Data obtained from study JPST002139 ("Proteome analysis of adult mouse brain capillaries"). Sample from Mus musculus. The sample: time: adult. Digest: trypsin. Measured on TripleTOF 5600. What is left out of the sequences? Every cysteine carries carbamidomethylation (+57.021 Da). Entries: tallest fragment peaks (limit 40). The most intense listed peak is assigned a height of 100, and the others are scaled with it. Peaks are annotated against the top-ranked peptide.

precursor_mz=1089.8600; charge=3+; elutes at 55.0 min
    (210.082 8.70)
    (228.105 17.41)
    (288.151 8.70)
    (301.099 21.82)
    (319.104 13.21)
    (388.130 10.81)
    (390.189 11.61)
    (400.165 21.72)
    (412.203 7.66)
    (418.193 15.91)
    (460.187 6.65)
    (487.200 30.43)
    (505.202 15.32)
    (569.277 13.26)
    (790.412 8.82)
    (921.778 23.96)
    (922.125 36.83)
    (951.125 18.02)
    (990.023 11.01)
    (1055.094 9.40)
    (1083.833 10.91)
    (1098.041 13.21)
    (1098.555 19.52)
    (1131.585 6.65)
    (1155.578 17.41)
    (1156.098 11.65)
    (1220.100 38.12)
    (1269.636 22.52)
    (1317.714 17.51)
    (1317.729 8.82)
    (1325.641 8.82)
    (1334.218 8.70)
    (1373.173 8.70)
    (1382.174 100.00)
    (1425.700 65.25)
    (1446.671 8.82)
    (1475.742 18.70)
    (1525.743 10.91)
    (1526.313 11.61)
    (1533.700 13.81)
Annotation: 1317.729 = y12+ | 790.412 = y14++ | 990.023 = y18++ | 1098.041 = y20++ | 1155.578 = y21++ | 1220.100 = y22++ | 1269.636 = y23++ | 1382.174 = y25++ | 1425.700 = y26++ | 1525.743 = y28++ | 319.104 = b3+ | 505.202 = b5+ | 1373.173 = y25-H2O++ | 301.099 = b3-H2O+ | 400.165 = b4-H2O+ | 487.200 = b5-H2O+ | 1083.833 = precursor-H2O+++
Ranking:
  GCTVSPQVEDSEGTIQFDGEGYALVSRPIR [90%]
Mods: only the fixed ones; Theoretical neutral mass: 3266.5514 Da; Intensity explained: 57%; Backbone bonds with an ion: 11 of 29; Protein: Laminin subunit alpha-2 (Lama2, Q60675); Protein positions: 2323-2352; Organism: Mus musculus